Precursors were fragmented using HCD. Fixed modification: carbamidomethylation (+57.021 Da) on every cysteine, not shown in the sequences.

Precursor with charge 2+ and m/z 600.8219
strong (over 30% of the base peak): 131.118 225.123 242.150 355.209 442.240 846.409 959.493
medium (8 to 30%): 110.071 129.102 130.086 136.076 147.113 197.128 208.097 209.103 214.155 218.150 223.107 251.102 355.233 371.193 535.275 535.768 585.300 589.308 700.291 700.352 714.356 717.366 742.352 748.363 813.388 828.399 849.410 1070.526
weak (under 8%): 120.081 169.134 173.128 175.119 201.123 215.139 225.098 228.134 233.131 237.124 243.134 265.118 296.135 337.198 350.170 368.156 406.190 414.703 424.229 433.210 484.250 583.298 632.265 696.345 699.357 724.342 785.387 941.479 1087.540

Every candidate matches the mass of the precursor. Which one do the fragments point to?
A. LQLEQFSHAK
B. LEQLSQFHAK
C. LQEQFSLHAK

LQLEQFSHAK, labeled A. Count of matched b and y ions: 10 for A, 8 for B and 7 for C.

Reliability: secure
Peak assignments: 110.071 (immonium H), 120.081 (immonium F), 129.102 (y1-H2O), 130.086 (y1-NH3), 147.113 (y1), 201.123 (y2-NH3), 209.103 (int(HA)), 214.155 (a2), 215.139 (int(LE-CO)), 218.150 (y2), 225.098 (int(SH)), 225.123 (b2-NH3), 242.150 (b2), 243.134 (int(LE)), 296.135 (int(SHA)), 337.198 (y3-H2O), 355.209 (y3), 355.233 (b3), 371.193 (int(QLE)), 414.703 (y7-H2O^2), 424.229 (y4-H2O), 442.240 (y4), 535.275 (y9-H2O^2), 535.768 (y9-NH3^2), 589.308 (y5), 699.357 (y6-H2O), 717.366 (y6), 828.399 (y7-H2O), 846.409 (y7), 941.479 (y8-H2O), 959.493 (y8), 1070.526 (y9-NH3)